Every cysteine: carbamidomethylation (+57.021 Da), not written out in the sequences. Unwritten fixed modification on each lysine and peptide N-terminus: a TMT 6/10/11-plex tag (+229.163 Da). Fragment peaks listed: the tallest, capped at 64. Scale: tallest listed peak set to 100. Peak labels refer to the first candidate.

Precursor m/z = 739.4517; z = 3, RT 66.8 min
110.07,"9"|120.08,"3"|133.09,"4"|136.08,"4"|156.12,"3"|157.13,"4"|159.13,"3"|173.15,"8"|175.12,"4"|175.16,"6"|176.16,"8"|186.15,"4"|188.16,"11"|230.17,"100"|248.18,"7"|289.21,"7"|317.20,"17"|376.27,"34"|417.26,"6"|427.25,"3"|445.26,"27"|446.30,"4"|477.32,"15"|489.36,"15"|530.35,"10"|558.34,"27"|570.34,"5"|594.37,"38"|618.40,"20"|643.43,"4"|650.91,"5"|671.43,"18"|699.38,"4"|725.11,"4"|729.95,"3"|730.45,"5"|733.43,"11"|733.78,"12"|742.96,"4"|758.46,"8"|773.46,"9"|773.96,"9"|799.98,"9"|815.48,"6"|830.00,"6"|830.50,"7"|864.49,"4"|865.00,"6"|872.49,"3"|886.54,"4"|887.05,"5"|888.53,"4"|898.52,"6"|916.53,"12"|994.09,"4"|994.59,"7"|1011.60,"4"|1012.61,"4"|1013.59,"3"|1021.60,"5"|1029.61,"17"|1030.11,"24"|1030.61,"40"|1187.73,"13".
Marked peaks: [(230.17, "tag ion"), (289.21, "a1"), (317.20, "b1"), (376.27, "y1"), (417.26, "a2"), (427.25, "b2-H2O"), (445.26, "b2"), (489.36, "y2"), (530.35, "a3"), (558.34, "b3"), (570.34, "internal PKD"), (594.37, "y6++"), (618.40, "y3"), (643.43, "a4"), (650.91, "y7++"), (671.43, "b4"), (699.38, "internal PKDE"), (729.95, "y9++"), (730.45, "y9++ isotope"), (733.43, "y4"), (733.78, "prec-NH3+++"), (758.46, "b5"), (773.46, "y10++"), (773.96, "y10++ isotope"), (799.98, "b11++"), (815.48, "b6"), (830.00, "y11++"), (830.50, "y11++ isotope"), (864.49, "b12++"), (865.00, "b12++ isotope"), (886.54, "y12++"), (887.05, "y12++ isotope"), (888.53, "a7"), (898.52, "b7-H2O"), (916.53, "b7"), (1011.60, "b8-H2O"), (1012.61, "b8-H2O isotope"), (1029.61, "b8"), (1187.73, "y6")]
Top hit: SQLLSGTLPKDELK
Confidence in the match: 99%
Calculated monoisotopic mass: 2215.3396 Da
Precursor mass error: -2.9 ppm
Matched intensity: 72%
Bond coverage: 12 of 13
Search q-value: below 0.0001
Protein: Dedicator of cytokinesis protein 2 (Dock2, Q8C3J5)
Neutral mass: 2215.333 Da
Residues whose order the peaks leave open: P9-K10

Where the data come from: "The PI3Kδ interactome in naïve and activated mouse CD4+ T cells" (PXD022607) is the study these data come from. Sample: Mus musculus. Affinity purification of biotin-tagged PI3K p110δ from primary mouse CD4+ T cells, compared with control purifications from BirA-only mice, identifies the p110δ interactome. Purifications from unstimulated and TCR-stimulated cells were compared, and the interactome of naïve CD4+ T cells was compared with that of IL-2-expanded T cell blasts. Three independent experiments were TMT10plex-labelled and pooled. Sample conditions: material: CD4+ T cell blasts; extract: streptavidin affinity purification; mixed: p110δ-AviTag vs control pull-down, unstimulated vs TCR-stimulated. For digestion, trypsin was used. Setup: Q Exactive Plus, HCD.